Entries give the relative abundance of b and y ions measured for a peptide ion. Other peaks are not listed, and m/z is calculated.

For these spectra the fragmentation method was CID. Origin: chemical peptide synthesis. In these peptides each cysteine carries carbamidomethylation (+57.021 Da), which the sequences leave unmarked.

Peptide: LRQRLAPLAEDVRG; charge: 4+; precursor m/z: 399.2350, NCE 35
m/z 166.11, Int. 1 y3++
m/z 185.46, Int. 1 b4+++
m/z 223.62, Int. 4 y4++
m/z 232.14, Int. 7 y2
m/z 246.83, Int. 1 b6+++
m/z 270.19, Int. 1 b2
m/z 279.18, Int. 12 b7+++
m/z 288.14, Int. 9 y5++
m/z 316.87, Int. 2 b8+++
m/z 323.66, Int. 7 y6++
m/z 331.21, Int. 8 y3
m/z 334.22, Int. 1 b5++
m/z 340.55, Int. 25 b9+++
m/z 369.74, Int. 8 b6++
m/z 380.20, Int. 2 y7++
m/z 383.57, Int. 30 b10+++
m/z 399.56, Int. 1 y11+++
m/z 418.27, Int. 4 b7++
m/z 421.91, Int. 5 b11+++
m/z 442.25, Int. 1 y12+++
m/z 446.24, Int. 34 y4
m/z 464.25, Int. 1 y9++
m/z 474.81, Int. 68 b8++
m/z 494.28, Int. 1 y13+++
m/z 506.97, Int. 1 b13+++
m/z 510.33, Int. 100 b9++
m/z 554.35, Int. 1 b4
m/z 575.28, Int. 26 y5
m/z 632.36, Int. 2 b11++
m/z 646.32, Int. 2 y6
m/z 667.44, Int. 1 b5
m/z 738.47, Int. 1 b6
m/z 759.40, Int. 1 y7
m/z 835.53, Int. 1 b7

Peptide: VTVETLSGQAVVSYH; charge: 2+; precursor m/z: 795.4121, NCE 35
m/z 300.19, Int. 1 b3
m/z 319.14, Int. 6 y2
m/z 402.21, Int. 1 y7++
m/z 406.17, Int. 72 y3
m/z 429.23, Int. 5 b4
m/z 474.23, Int. 1 y9++
m/z 505.24, Int. 68 y4
m/z 530.28, Int. 5 b5
m/z 581.30, Int. 6 y11++
m/z 604.31, Int. 28 y5
m/z 643.37, Int. 19 b6
m/z 645.82, Int. 3 y12++
m/z 675.35, Int. 31 y6
m/z 695.35, Int. 18 y13++
m/z 730.40, Int. 11 b7
m/z 745.88, Int. 1 y14++
m/z 787.42, Int. 1 b8
m/z 803.40, Int. 5 y7
m/z 860.43, Int. 83 y8
m/z 915.48, Int. 15 b9
m/z 947.46, Int. 100 y9
m/z 986.52, Int. 22 b10
m/z 1060.54, Int. 25 y10
m/z 1085.58, Int. 43 b11
m/z 1161.59, Int. 23 y11
m/z 1184.65, Int. 64 b12
m/z 1271.68, Int. 4 b13
m/z 1290.63, Int. 11 y12
m/z 1389.70, Int. 1 y13
m/z 1434.75, Int. 2 b14
m/z 1490.75, Int. 1 y14

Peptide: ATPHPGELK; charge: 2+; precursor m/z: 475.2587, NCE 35
m/z 147.11, Int. 2 y1
m/z 173.09, Int. 5 b2
m/z 204.11, Int. 1 b4++
m/z 223.63, Int. 1 y4++
m/z 260.20, Int. 8 y2
m/z 270.14, Int. 1 b3
m/z 272.16, Int. 1 y5++
m/z 281.14, Int. 6 b6++
m/z 340.69, Int. 3 y6++
m/z 389.22, Int. 100 y7++
m/z 389.24, Int. 100 y3
m/z 402.21, Int. 2 b8++
m/z 407.20, Int. 6 b4
m/z 439.74, Int. 9 y8++
m/z 446.26, Int. 5 y4
m/z 504.26, Int. 1 b5
m/z 543.31, Int. 14 y5
m/z 561.28, Int. 3 b6
m/z 680.37, Int. 3 y6
m/z 690.32, Int. 8 b7
m/z 777.43, Int. 23 y7
m/z 803.40, Int. 4 b8
m/z 878.47, Int. 1 y8

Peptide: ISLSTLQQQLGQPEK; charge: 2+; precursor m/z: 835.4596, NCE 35
m/z 276.16, Int. 2 y2
m/z 314.21, Int. 1 b3
m/z 373.21, Int. 99 y3
m/z 401.24, Int. 2 b4
m/z 464.25, Int. 1 y8++
m/z 501.27, Int. 14 y4
m/z 502.29, Int. 5 b5
m/z 528.28, Int. 1 y9++
m/z 558.29, Int. 61 y5
m/z 584.82, Int. 1 y10++
m/z 615.37, Int. 6 b6
m/z 635.34, Int. 3 y11++
m/z 671.37, Int. 34 y6
m/z 678.86, Int. 6 y12++
m/z 735.40, Int. 16 y13++
m/z 743.43, Int. 11 b7
m/z 778.92, Int. 4 y14++
m/z 799.43, Int. 24 y7
m/z 871.49, Int. 8 b8
m/z 927.49, Int. 37 y8
m/z 999.55, Int. 14 b9
m/z 1055.55, Int. 50 y9
m/z 1112.63, Int. 27 b10
m/z 1168.63, Int. 20 y10
m/z 1169.65, Int. 25 b11
m/z 1269.68, Int. 17 y11
m/z 1297.71, Int. 100 b12
m/z 1356.71, Int. 10 y12
m/z 1394.76, Int. 1 b13
m/z 1469.80, Int. 1 y13
m/z 1523.81, Int. 18 b14

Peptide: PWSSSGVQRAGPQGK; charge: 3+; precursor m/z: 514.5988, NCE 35
m/z 147.11, Int. 1 y1
m/z 204.13, Int. 1 y2
m/z 215.13, Int. 1 y4++
m/z 243.64, Int. 1 y5++
m/z 279.16, Int. 1 y6++
m/z 284.14, Int. 8 b2
m/z 332.19, Int. 1 y3
m/z 357.21, Int. 1 y7++
m/z 371.17, Int. 1 b3
m/z 429.25, Int. 1 y4
m/z 458.20, Int. 1 b4
m/z 470.77, Int. 1 y9++
m/z 486.27, Int. 1 y5
m/z 493.25, Int. 2 b9++
m/z 499.28, Int. 2 y10++
m/z 528.76, Int. 1 b10++
m/z 542.80, Int. 3 y11++
m/z 545.24, Int. 1 b5
m/z 557.28, Int. 1 b11++
m/z 557.30, Int. 1 y6
m/z 586.31, Int. 6 y12++
m/z 602.26, Int. 1 b6
m/z 605.80, Int. 1 b12++
m/z 629.83, Int. 100 y13++
m/z 669.83, Int. 1 b13++
m/z 698.34, Int. 2 b14++
m/z 701.33, Int. 1 b7
m/z 722.87, Int. 32 y14++
m/z 829.38, Int. 1 b8
m/z 841.46, Int. 1 y8
m/z 940.53, Int. 1 y9
m/z 985.48, Int. 1 b9
m/z 997.55, Int. 1 y10
m/z 1056.52, Int. 1 b10
m/z 1084.59, Int. 1 y11
m/z 1113.54, Int. 1 b11
m/z 1171.62, Int. 1 y12
m/z 1258.65, Int. 1 y13

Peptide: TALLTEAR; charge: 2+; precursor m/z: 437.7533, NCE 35
m/z 173.09, Int. 41 b2
m/z 175.12, Int. 3 y1
m/z 246.16, Int. 9 y2
m/z 286.18, Int. 50 b3
m/z 295.17, Int. 1 y5++
m/z 351.71, Int. 21 y6++
m/z 375.20, Int. 18 y3
m/z 387.23, Int. 1 y7++
m/z 399.26, Int. 53 b4
m/z 476.25, Int. 95 y4
m/z 500.31, Int. 8 b5
m/z 589.33, Int. 78 y5
m/z 629.35, Int. 6 b6
m/z 700.39, Int. 2 b7
m/z 702.41, Int. 100 y6
m/z 773.45, Int. 1 y7

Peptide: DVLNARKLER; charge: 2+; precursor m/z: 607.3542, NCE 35
m/z 175.12, Int. 5 y1
m/z 215.10, Int. 3 b2
m/z 304.16, Int. 2 y2
m/z 328.19, Int. 2 b3
m/z 335.19, Int. 1 b6++
m/z 351.22, Int. 1 y5++
m/z 386.74, Int. 2 y6++
m/z 399.24, Int. 1 b7++
m/z 417.25, Int. 3 y3
m/z 442.23, Int. 1 b4
m/z 455.78, Int. 2 b8++
m/z 500.31, Int. 9 y8++
m/z 520.30, Int. 4 b9++
m/z 545.34, Int. 12 y4
m/z 549.84, Int. 100 y9++
m/z 669.37, Int. 4 b6
m/z 701.44, Int. 2 y5
m/z 772.48, Int. 5 y6
m/z 797.46, Int. 3 b7
m/z 886.52, Int. 1 y7
m/z 910.55, Int. 3 b8
m/z 999.61, Int. 1 y8
m/z 1039.59, Int. 26 b9
m/z 1098.67, Int. 1 y9